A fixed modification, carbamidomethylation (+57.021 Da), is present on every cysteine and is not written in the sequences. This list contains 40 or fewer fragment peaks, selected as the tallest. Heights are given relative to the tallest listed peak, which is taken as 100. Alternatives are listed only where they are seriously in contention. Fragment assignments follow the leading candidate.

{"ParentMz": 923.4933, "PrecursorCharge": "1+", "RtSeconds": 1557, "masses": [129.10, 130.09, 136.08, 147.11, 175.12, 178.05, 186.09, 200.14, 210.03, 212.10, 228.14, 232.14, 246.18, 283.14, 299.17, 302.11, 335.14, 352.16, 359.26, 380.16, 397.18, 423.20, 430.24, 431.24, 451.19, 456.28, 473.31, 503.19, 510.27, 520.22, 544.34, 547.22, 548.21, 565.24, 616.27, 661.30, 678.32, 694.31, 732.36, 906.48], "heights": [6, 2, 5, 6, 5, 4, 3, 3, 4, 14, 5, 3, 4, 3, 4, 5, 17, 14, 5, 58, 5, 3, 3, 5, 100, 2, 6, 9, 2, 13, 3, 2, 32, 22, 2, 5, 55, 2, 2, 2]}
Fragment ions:
mz,ion
147.11,y1 +K
246.18,y2 +V
359.26,y3 +L
473.31,y4 +N
544.34,y5 +A
380.16,b4
451.19,b5 +A
565.24,b6 +N
678.32,b7 +L
129.10,y1-H2O
456.28,y4-NH3
547.22,b6-H2O
548.21,b6-NH3
661.30,b7-NH3
352.16,a4
423.20,a5
186.09,int(NA)
200.14,int(NL-CO)
212.10,int(PN)
228.14,int(NL)
283.14,int(PNA)
299.17,int(ANL)
397.18,int(PNAN)
510.27,int(PNANL)
Candidate: (-17.03)-QGPNANLVK - near certain
PTMs: cyclisation to pyroglutamate on the N-terminus | Elemental formula: C40H66N12O13 | Monoisotopic mass: 922.4872 Da | Share of listed intensity explained: 81% | Bonds covered: 5 of 8 | Organism: Mus musculus | Observed mass: 922.486 Da | Order taken from the database: Q1-N4

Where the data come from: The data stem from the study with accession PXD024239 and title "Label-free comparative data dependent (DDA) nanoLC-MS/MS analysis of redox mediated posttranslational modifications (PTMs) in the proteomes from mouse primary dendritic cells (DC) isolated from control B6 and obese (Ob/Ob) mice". This one is from Mus musculus. The enzyme used for digestion was trypsin. Which instrument? Q Exactive HF.